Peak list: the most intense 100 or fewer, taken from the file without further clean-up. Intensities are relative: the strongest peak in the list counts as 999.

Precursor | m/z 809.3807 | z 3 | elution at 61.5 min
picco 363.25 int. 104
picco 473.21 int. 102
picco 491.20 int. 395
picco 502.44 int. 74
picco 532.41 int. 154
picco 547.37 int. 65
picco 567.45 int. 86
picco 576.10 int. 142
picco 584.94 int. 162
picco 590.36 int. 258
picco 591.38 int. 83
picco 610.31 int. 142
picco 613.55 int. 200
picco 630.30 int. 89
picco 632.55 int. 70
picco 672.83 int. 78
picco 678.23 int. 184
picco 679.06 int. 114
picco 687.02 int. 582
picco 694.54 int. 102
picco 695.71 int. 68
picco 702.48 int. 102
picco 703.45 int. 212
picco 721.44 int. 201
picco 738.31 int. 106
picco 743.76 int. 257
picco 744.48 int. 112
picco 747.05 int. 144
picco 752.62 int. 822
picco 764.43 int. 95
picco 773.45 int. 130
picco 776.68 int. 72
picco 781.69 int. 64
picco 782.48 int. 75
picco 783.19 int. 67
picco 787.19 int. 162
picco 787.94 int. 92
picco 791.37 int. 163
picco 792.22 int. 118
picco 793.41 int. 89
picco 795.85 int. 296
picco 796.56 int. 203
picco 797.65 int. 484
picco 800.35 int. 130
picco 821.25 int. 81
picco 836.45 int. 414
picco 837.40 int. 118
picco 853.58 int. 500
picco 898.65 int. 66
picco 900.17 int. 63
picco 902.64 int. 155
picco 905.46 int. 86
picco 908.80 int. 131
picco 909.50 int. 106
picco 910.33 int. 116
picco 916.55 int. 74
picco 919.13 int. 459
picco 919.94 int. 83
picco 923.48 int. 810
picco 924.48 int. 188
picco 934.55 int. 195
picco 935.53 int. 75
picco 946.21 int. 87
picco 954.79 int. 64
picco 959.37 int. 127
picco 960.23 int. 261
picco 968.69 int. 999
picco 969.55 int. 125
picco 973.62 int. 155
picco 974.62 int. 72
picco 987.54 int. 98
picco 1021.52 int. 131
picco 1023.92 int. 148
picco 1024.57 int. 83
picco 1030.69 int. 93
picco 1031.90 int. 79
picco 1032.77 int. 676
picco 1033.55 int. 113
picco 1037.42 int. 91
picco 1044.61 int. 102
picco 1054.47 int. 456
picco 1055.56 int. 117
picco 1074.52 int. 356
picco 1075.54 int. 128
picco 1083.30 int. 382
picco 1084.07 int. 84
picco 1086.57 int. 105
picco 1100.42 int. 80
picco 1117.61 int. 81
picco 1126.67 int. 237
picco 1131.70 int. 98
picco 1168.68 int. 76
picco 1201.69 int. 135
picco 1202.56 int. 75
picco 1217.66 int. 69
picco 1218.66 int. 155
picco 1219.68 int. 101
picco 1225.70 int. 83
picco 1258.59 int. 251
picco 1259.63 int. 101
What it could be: {"ARGPNNPGGISFGFMSDMVQTSR": "99%"}
Calculated mass: 2425.1267 Da
Precursor error: -2.6 ppm
Cleavages seen: 15 of 22
Order not fixed by the main ion series: A1-N6, P7-G8, G9-I10
Fragment annotation: y3 at 363.25, y4 at 491.20, b11-H2O^2+ at 502.44, b12^2+ at 584.94, y5 at 590.36, y5 isotope at 591.38, b6 at 610.31, b13^2+ at 613.55, b14^2+ at 687.02, y12^2+ or y6-H2O at 703.45, y6 at 721.44, y13^2+ at 747.05, b15^2+ at 752.62, b8 at 764.43, b16^2+ at 795.85, y7 at 836.45, y7 isotope at 837.40, b17^2+ at 853.58, y8-H2O at 905.46, b10-H2O at 916.55, b18^2+ at 919.13, y8 at 923.48, y8 isotope at 924.48, b10 at 934.55, b10 isotope at 935.53, b19^2+ at 968.69, b11 at 1021.52, b20^2+ at 1032.77, y9 at 1054.47, y9 isotope at 1055.56, b21^2+ at 1083.30, b22^2+ at 1126.67, b12 at 1168.68, y10 at 1201.69, y10 isotope at 1202.56, b13 at 1225.70, y11 at 1258.59, y11 isotope at 1259.63

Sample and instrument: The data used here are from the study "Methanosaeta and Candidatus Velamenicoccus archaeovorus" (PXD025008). Sample conditions: run type: fraction series; organism: Methanosaeta and Candidatus Velamenicoccus archaeovorus (enrichment culture); material: cells; medium: methanogenic medium with limonene as carbon source; fraction: gel slice 10. Digestion protease: trypsin. Fragment spectra were generated by CID and measured on LTQ Orbitrap Velos. MS2 resolution: low (0.5 m/z tolerance).